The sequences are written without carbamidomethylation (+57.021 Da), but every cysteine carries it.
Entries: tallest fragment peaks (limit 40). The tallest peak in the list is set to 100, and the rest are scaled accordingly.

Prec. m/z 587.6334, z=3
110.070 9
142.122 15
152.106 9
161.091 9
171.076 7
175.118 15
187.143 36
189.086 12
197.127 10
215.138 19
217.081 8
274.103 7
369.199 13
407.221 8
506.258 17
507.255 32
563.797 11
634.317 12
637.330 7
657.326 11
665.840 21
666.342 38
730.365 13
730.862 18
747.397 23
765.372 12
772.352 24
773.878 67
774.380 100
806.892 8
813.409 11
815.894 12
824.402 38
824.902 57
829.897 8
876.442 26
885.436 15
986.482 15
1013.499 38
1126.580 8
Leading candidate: LTSEGFIHELQHGHR - 0.99
Calculated monoisotopic mass: 1759.8754 Da; Matched intensity: 82%; Cleavages seen: 13 of 14; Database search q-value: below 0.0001; Measured neutral mass: 1759.878 Da; Stretches of unproven order: G13-H14
Identified fragments: 774.380 = y13++ iso1, 773.878 = y13++, 824.902 = y14++ iso1, 1013.499 = y8, 824.402 = y14++, 187.143 = a2, 507.255 = y8++, 876.442 = y7, 747.397 = y6, 665.840 = y11++, 215.138 = b2, 730.862 = y12++ iso1, 506.258 = y4, 175.118 = y1, 730.365 = y12++, 369.199 = y3, 634.317 = y5, 815.894 = y14-NH3++, 765.372 = y13-NH3++, 189.086 = int. TS, 657.326 = y11-NH3++, 563.797 = y9++, 197.127 = b2-H2O, 161.091 = int. TS-CO, 110.070 = Imm-H, 1126.580 = y9, 217.081 = int. SE, 274.103 = int. SEG, 637.330 = y10++, 171.076 = int. TS-H2O

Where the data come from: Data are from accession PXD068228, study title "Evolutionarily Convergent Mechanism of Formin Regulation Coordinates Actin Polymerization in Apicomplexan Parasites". The material is from Toxoplasma gondii ME49. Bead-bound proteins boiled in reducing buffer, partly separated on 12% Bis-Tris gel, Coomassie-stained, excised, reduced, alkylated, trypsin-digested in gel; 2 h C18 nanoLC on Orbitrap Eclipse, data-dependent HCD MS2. Recorded for this sample: strain: ME49; extract: in-gel tryptic digest. Digested with trypsin. Analysis was carried out on Orbitrap Eclipse.